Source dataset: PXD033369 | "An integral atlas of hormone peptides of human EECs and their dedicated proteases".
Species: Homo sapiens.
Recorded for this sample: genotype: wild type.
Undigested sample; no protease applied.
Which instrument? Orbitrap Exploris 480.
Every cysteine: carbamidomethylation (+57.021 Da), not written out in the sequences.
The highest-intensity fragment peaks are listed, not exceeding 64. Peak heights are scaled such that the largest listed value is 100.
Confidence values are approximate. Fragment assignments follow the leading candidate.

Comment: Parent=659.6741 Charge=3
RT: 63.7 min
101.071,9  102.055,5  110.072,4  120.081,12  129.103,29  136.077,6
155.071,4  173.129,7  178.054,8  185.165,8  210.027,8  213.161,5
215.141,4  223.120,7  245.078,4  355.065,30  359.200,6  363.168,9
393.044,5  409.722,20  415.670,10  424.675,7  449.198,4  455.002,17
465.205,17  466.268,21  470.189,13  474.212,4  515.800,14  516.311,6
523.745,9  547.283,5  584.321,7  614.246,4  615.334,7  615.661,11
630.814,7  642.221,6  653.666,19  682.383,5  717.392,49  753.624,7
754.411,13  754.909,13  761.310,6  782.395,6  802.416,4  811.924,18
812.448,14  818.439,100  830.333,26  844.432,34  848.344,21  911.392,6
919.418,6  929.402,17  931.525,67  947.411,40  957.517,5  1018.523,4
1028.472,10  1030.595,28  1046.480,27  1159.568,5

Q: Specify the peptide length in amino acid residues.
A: Peptide length = 18 residues.

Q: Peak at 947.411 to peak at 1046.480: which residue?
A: The gap is 99.069, which matches valine (V), residue mass 99.068.

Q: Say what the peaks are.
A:
| m/z | ion |
|---|---|
| 547.283 | y4 |
| 717.392 | y6 +GL |
| 359.200 | y6^2+ |
| 818.439 | y7 +T |
| 409.722 | y7^2+ |
| 931.525 | y8 +I |
| 466.268 | y8^2+ |
| 1030.595 | y9 +V |
| 515.800 | y9^2+ |
| 682.383 | y12^2+ +FSV |
| 754.411 | y14^2+ +GS |
| 811.924 | y15^2+ +D |
| 584.321 | y16^3+ +K |
| 470.189 | b4 |
| 614.246 | b6 +GS |
| 761.310 | b7 +F |
| 848.344 | b8 +S |
| 424.675 | b8^2+ |
| 947.411 | b9 +V |
| 474.212 | b9^2+ |
| 1046.480 | b10 +V |
| 523.745 | b10^2+ |
| 1159.568 | b11 +I |
| 630.814 | b12^2+ +T |
| 245.078 | y2-18 |
| 830.333 | b8-18 |
| 415.670 | b8-18^2+ |
| 929.402 | b9-18 |
| 465.205 | b9-18^2+ |
| 1028.472 | b10-18 |
| 919.418 | a9 |
| 653.666 | precursor-18^3+ |
| 185.165 | int(VI-28) |
| 213.161 | int(VI) |
| 215.141 | int(IT) |
| 101.071 | immonium Q |
| 102.055 | immonium E |
| 120.081 | immonium F |
| 754.909 | y14^2+ isotope |

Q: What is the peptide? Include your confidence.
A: (-17.03)-QDKDGSFSVVITGLRKED (very high)